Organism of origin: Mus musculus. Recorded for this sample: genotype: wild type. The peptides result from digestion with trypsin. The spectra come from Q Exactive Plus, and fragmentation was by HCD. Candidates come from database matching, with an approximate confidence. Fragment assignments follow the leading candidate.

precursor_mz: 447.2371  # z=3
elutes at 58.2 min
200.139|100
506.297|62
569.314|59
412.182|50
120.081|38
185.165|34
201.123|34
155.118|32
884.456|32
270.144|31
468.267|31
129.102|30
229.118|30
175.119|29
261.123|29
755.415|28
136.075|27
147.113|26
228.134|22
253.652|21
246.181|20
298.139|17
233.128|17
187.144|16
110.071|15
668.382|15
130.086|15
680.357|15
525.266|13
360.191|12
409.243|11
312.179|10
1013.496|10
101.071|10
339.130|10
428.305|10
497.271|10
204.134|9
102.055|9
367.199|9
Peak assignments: y1 at 175.119; y2 at 312.179; y4 at 468.267; y5 at 569.314; y6 at 668.382; y7 at 755.415; y8 at 884.456; y9 at 1013.496; b2 at 228.134; a2 at 200.139; Imm-E at 102.055; Imm-H at 110.071
Leading candidate: [Carbamidomethyl]-GIVEESVTGVHR
Match probability: 65%
Other possibilities: nothing close
Observed mass: 1338.689 Da